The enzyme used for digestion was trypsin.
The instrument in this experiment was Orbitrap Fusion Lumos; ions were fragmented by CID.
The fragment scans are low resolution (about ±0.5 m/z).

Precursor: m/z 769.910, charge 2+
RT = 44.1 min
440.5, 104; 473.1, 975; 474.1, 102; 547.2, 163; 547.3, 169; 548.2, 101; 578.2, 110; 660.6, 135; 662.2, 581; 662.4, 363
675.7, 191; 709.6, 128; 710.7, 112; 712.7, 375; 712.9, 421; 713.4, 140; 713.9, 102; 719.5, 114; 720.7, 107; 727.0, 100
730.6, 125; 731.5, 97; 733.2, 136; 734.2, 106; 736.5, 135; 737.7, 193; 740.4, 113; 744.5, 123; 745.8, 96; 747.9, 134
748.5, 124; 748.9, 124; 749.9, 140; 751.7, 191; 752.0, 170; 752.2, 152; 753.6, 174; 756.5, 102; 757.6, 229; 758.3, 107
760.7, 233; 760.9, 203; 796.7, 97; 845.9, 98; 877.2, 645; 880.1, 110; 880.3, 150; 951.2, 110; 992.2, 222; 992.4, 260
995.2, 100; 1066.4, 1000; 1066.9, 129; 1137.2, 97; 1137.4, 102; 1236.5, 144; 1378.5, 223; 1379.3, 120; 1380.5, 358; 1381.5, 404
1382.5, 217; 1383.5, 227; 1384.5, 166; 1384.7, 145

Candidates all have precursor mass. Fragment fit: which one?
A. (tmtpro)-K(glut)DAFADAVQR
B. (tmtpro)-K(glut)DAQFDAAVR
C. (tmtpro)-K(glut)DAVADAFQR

The peptide is (tmtpro)-K(glut)DAFADAVQR (A). For the b and y ions, the match counts are 11 for A, 5 for B and 6 for C.

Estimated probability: 90%
Peak assignments:
473.1  y4
474.1  y4 isotope
547.3  b1
662.2  b2
733.2  b3
760.7  precursor-H2O^2
877.2  y8
880.3  b4
992.4  y9
1066.4  b6
1137.4  b7
1236.5  b8